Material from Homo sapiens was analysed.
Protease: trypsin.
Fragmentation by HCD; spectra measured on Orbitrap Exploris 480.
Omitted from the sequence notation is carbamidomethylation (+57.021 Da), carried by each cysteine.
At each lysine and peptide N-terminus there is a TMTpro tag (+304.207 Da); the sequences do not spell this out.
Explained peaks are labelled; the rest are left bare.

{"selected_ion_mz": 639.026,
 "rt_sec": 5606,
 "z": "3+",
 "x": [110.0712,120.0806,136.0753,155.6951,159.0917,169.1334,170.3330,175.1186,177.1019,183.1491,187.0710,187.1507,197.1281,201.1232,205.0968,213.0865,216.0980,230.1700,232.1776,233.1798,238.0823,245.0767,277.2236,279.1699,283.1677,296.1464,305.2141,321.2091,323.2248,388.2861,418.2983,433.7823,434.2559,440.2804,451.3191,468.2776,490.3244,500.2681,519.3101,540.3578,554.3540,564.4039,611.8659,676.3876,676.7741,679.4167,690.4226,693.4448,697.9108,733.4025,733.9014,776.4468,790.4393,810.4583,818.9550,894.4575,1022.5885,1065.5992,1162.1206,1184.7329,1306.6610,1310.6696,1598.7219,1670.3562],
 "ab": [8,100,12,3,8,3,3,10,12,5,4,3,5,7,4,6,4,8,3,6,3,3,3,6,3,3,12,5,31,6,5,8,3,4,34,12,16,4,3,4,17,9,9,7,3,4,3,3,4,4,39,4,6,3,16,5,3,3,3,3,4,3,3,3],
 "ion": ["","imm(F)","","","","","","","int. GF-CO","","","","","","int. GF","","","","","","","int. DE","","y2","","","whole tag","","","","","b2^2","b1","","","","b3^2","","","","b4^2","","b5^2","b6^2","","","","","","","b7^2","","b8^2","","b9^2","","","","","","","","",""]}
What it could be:
  EKLQDEDLGFL, probability 0.99
Modifications: only the fixed ones
Calculated monoisotopic mass: 1914.0595 Da
Bond coverage: 9 of 10
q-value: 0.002
Organism: Homo sapiens
Neutral mass: 1914.056 Da
Order taken from the database: F10-L11